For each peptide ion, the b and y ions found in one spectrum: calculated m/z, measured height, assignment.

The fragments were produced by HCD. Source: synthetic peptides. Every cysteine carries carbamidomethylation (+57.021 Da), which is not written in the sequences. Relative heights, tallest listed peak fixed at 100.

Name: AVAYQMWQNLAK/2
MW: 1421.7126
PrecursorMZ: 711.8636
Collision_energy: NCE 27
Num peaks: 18
147.113 28 y1
171.113 48 b2
218.150 19 y2
242.150 72 b3
405.213 10 b4
445.277 19 y4
509.761 10 y8 2+
533.272 8 b5
573.336 22 y5
591.292 20 y9 2+
664.312 8 b6
759.415 66 y6
890.455 100 y7
1018.514 75 y8
1092.493 21 b9
1181.577 49 y9
1205.577 6 b10
1252.614 53 y10

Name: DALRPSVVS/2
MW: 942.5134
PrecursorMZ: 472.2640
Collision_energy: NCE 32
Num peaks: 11
106.050 17 y1
187.071 4 b2
205.118 11 y2
320.674 1 b6 2+
370.208 1 b7 2+
456.257 11 b4
640.341 21 b6
644.373 3 y6
739.410 100 b7
757.457 6 y7
838.478 16 b8

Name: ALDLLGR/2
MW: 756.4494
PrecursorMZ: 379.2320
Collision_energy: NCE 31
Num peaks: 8
175.119 10 y1
185.128 15 b2
232.140 11 y2
300.155 10 b3
345.224 19 y3
458.309 40 y4
573.336 100 y5
686.420 6 y6

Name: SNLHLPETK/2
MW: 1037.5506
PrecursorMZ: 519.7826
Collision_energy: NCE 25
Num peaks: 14
147.113 38 y1
202.082 44 b2
248.160 100 y2
315.166 19 b3
362.703 25 y6 2+
419.245 38 y7 2+
452.225 31 b4
474.256 81 y4
565.309 81 b5
587.340 44 y5
724.399 56 y6
791.405 75 b7
837.483 19 y7
892.452 19 b8

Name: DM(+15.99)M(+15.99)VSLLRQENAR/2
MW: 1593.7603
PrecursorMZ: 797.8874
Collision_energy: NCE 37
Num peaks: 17
175.119 100 y1
246.156 16 y2
263.070 34 b2
360.199 61 y3
387.204 5 y6 2+
410.105 16 b3
443.746 8 y7 2+
489.242 16 y4
500.288 45 y8 2+
543.804 29 y9 2+
593.339 55 y10 2+
617.300 50 y5
666.856 5 y11 2+
740.374 5 y12 2+
773.401 3 y6
886.485 3 y7
1086.601 5 y9

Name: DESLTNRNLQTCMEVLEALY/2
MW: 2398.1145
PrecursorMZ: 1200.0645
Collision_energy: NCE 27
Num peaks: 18
182.081 6 y1
295.165 9 y2
366.202 6 y3
495.245 4 y4
608.329 6 y5
716.828 7 b12 2+
782.348 13 b13 2+
816.385 8 b7
846.869 100 b14 2+
896.404 80 b15 2+
930.428 10 b8
952.946 41 b16 2+
1017.467 49 b17 2+
1043.512 28 b9
1052.985 43 b18 2+
1109.528 9 b19 2+
1171.570 36 b10
1272.618 16 b11

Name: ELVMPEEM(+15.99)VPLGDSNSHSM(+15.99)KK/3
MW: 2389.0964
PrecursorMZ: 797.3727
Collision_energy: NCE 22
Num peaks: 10
243.134 17 b2
342.202 21 b3
473.243 5 b4
658.817 2 y12 2+
846.390 5 y15 2+
910.911 2 y16 2+
959.438 100 y17 2+
1024.958 29 y18 2+
1074.485 17 b9
1316.626 2 y12

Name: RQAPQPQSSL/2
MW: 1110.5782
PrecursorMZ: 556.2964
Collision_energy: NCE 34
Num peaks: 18
132.102 5 y1
219.134 11 y2
285.167 3 b2
291.161 4 b5 2+
306.166 3 y3
339.688 2 b6 2+
356.204 14 b3
403.717 2 b7 2+
434.225 1 y4
447.233 2 b8 2+
453.257 2 b4
531.277 20 y5
581.315 100 b5
678.368 1 b6
756.389 1 y7
806.427 16 b7
893.459 6 b8
980.491 2 b9

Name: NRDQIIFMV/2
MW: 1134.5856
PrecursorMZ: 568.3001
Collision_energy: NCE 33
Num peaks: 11
118.086 9 y1
249.127 32 y2
314.164 4 b5 2+
370.706 8 b6 2+
386.178 4 b3
396.195 3 y3
514.237 21 b4
627.321 75 b5
740.405 97 b6
887.473 100 b7
1018.514 18 b8

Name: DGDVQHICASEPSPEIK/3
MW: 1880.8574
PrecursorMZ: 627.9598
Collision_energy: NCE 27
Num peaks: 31
147.113 3 y1
173.056 11 b2
260.197 7 y2
288.083 23 b3
335.692 43 y6 2+
383.180 2 b7 2+
387.151 5 b4
463.195 6 b8 2+
486.292 20 y4
498.714 7 b9 2+
542.230 7 b10 2+
559.263 2 y10 2+
573.324 7 y5
606.751 3 b11 2+
652.269 6 b6
670.377 100 y6
684.335 11 y12 2+
748.364 9 y13 2+
765.353 11 b7
797.898 13 y14 2+
799.420 10 y7
855.412 14 y15 2+
883.923 3 y16 2+
886.452 14 y8
925.383 8 b8
957.489 7 y9
996.420 11 b9
1083.452 6 b10
1117.519 4 y10
1212.495 9 b11
1230.604 1 y11

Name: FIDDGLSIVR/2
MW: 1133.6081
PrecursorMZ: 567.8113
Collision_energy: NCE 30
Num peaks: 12
175.119 4 y1
261.160 17 b2
274.187 2 y2
376.187 3 b3
387.271 2 y3
474.303 11 y4
491.214 5 b4
587.388 3 y5
644.409 18 y6
759.436 16 y7
874.463 100 y8
987.547 8 y9

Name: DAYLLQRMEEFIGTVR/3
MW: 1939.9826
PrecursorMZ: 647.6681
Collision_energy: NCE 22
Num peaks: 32
175.119 1 y1
187.071 10 b2
273.174 4 y5 2+
346.708 6 y6 2+
350.135 41 b3
375.235 6 y3
411.229 2 y7 2+
430.735 14 b7 2+
432.257 81 y4
463.219 24 b4
496.255 2 b8 2+
545.341 28 y5
560.776 14 b9 2+
576.303 13 b5
619.322 19 y10 2+
625.298 35 b10 2+
683.351 52 y11 2+
692.409 18 y6
698.832 29 b11 2+
704.361 3 b6
739.893 100 y12 2+
755.374 9 b12 2+
796.435 75 y13 2+
821.452 16 y7
860.462 4 b7
877.967 41 y14 2+
950.494 7 y8
991.503 3 b8
1081.535 3 y9
1120.546 4 b9
1249.588 14 b10
1396.657 7 b11